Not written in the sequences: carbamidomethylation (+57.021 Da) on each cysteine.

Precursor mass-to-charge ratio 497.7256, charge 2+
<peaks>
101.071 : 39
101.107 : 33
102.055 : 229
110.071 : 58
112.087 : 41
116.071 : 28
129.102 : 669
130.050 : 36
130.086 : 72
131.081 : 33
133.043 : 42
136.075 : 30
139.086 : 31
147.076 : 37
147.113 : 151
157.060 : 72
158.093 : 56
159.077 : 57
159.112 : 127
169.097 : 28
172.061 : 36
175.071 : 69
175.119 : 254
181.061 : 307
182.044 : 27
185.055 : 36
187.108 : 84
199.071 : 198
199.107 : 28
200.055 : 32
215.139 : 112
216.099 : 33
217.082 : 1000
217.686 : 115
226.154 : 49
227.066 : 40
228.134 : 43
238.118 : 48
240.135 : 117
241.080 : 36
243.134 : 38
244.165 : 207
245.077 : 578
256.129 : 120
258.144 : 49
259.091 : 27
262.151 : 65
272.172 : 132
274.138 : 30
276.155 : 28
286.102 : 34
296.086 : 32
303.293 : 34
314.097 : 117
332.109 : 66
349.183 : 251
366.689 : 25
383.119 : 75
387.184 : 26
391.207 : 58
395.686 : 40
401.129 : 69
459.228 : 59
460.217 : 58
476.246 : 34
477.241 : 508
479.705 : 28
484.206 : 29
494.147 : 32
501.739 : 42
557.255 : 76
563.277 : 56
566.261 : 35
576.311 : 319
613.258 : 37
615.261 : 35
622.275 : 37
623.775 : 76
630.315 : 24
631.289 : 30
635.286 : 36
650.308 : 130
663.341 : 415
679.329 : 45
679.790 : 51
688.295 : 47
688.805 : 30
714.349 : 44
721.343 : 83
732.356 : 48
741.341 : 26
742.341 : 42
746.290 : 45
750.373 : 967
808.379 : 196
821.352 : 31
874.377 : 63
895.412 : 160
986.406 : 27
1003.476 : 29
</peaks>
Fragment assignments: y1 (175.119), y2 (262.151), y3 (349.183), y4 (477.241), y5 (576.311), y6 (663.341), y7 (750.373), b2 (245.077), b3 (332.109), y1-17 (158.093), y4-18 (459.228), y4-17 (460.217), y7-18(2+) (366.689), b2-18 (227.066), b3-18 (314.097), b4-18 (401.129), a2 (217.082), internal SS-28 (147.076), internal SS-18 (157.060), internal SV-28 (159.112), internal SV-18 (169.097), internal SS (175.071), internal SV (187.108), internal QS (216.099), internal VQ (228.134), internal SSV-18 (256.129), internal SSV (274.138), Imm-Q (101.071), Imm-E (102.055), Imm-R-17 (112.087)
Peptide: DESSVQSSR - confident, 99%
Elemental formula: C37H63N13O19; Calculated mass: 993.4363 Da; Source protein: Ankyrin-2 (ANK2, Q01484); Measured neutral mass: 993.437 Da

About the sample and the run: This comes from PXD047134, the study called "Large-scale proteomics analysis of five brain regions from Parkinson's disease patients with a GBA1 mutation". The material is from Homo sapiens. Sample conditions: material: brain tissue; clinical group: idiopathic Parkinson's disease. Protease: trypsin. Data were collected with HCD fragmentation on Q Exactive HF.